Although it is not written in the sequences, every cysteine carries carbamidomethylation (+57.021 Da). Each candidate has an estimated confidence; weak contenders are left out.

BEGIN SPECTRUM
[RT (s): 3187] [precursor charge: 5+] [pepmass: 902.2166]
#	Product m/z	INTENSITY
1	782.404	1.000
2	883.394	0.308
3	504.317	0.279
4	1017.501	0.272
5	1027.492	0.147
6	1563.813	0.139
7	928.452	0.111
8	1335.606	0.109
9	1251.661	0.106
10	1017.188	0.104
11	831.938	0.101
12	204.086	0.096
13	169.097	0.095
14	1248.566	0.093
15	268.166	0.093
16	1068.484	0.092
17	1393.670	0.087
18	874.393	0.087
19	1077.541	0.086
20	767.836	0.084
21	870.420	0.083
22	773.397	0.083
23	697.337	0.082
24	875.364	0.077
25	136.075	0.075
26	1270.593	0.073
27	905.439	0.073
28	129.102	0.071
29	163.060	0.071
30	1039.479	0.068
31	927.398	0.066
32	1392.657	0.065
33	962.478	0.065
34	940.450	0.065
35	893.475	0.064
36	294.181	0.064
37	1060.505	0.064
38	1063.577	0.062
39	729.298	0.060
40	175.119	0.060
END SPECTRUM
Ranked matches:
1) ADSQEPSHFDSQQPAVLEEEEVMIAHAHPQEVYNEYVPR via the M+1 peak: 0.60
Annotated peaks:
| m/z | ion |
|---|---|
| 136.075 | imm(Y) |
| 175.119 | y1+ |
| 697.337 | y11++ |
| 729.298 | b13++ |
| 905.439 | y15++ |
| 940.450 | y7+ |
| 1027.492 | y17++ |
| 1270.593 | y21++ |
| 1393.670 | y11+ |

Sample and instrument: Sample species: Homo sapiens. Enzyme used for proteolysis: trypsin. Fragmentation was carried out by HCD.